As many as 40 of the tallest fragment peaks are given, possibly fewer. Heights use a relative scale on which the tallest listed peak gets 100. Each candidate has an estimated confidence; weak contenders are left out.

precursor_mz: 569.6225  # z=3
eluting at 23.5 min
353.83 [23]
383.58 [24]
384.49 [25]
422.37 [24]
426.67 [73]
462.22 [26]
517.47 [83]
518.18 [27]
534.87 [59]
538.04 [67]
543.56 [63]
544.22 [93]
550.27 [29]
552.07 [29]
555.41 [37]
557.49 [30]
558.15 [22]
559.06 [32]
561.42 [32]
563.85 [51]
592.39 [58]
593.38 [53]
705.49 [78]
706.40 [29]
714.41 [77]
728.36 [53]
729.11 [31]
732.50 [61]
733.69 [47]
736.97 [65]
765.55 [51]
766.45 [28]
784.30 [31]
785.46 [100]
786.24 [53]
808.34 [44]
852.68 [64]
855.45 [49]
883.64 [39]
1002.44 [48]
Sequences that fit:
#1 HNIC(cam)TSAAFISETKK 90%
Mods: carbamidomethylation on C4; Precursor mass error: -0.0 ppm; Explained intensity: 34%; Bond coverage: 6 of 14; Neutral mass: 1705.846 Da
Interpreted peaks:
y5: 592.39
y6: 705.49
y7: 852.68
y7 2+: 426.67
y8 2+: 462.22
y13 2+: 728.36
y14 2+: 785.46
b8: 855.45
b9: 1002.44
b10 2+: 558.15
prec-H2O 3+: 563.85
y6 M+1: 706.40

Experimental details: Source organism: Eubacterium limosum. Conditions of this sample: strain: ATCC 8486; genome: CP019962.1; material: cells; treatment: gamma-butyrobetaine as growth substrate; dose: 50 mM; medium: defined anaerobic low salt medium. Enzyme used for proteolysis: trypsin. Instrument: Orbitrap Fusion. Fragment tolerance: 0.5 m/z.